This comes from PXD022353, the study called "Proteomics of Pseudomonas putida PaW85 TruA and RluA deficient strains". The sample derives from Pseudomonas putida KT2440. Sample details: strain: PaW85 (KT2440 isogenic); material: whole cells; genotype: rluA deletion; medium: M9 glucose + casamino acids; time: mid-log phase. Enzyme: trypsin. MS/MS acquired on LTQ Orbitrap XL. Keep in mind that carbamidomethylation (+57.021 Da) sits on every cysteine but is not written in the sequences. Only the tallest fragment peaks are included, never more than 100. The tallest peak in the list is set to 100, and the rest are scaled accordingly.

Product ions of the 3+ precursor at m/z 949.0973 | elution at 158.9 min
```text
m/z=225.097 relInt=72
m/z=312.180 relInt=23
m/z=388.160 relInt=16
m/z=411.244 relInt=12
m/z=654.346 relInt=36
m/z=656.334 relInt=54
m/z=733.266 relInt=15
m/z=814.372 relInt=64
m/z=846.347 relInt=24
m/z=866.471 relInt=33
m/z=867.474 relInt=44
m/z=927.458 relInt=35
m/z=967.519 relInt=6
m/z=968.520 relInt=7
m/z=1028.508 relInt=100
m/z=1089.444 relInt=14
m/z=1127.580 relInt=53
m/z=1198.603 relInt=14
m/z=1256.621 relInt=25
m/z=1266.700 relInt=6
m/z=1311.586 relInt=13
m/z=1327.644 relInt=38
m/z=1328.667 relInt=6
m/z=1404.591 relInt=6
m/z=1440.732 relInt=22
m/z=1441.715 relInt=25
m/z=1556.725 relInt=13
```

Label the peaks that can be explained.
b2 225.097, y2 312.180, b3 388.160, y3 411.244, y5 654.346, b6 733.266, y6 814.372, b7 846.347, y7 927.458, y8 1028.508, b9 1089.444, y9 1127.580, y10 1256.621, b12 1404.591, y12 1441.715, y13 1556.725

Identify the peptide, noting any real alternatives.
  SHYCGQLNESLDGQEVTLCGWVHR 0.99

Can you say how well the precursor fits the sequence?
From the calculated m/z, 949.0975, an error of -0.3 ppm follows.

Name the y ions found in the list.
y2, y3, y5, y6, y7, y8, y9, y10, y12 and y13.